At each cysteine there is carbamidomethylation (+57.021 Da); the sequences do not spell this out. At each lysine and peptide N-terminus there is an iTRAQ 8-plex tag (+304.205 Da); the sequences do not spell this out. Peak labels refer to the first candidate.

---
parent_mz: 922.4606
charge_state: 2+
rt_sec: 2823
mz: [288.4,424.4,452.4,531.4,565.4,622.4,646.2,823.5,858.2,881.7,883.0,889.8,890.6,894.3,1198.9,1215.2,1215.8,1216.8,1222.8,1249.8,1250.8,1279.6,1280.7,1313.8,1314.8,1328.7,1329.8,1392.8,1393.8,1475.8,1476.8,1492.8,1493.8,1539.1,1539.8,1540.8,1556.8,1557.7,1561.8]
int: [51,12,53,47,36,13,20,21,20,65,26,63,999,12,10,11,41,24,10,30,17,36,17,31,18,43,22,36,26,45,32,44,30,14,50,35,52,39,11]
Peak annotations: y2 288.4, y4 531.4, y11 1279.6, y12 1392.8, b1 452.4, b2 565.4, b5 823.5, b9 1313.8, b11 1556.8, b11-NH3 1539.8, a1 424.4, y11 M+1 1280.7, b9 M+1 1314.8, y12 M+1 1393.8, b11-NH3 M+1 1540.8, b11 M+1 1557.7
First choice: FLGSNVM(+15.99)EDQDLR - 0.99
Elemental formula: C71[13C]7H126N21[15N]O27S; Monoisotopic mass: 1842.9089 Da; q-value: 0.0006; Protein: Ankyrin repeat and sterile alpha motif domain containing 1A (Anks1a, A0A8I6AJG9); Observed mass: 1842.907 Da

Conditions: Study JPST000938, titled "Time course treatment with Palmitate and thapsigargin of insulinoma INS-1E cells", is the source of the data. The sample was obtained from Rattus rattus. Recorded for this sample: material: INS-1E insulinoma cells; strain: INS-1E. Peptides were produced with trypsin as the protease. The instrument was LTQ Orbitrap Velos, and the fragmentation method was CID. MS2 resolution: low (0.5 m/z tolerance).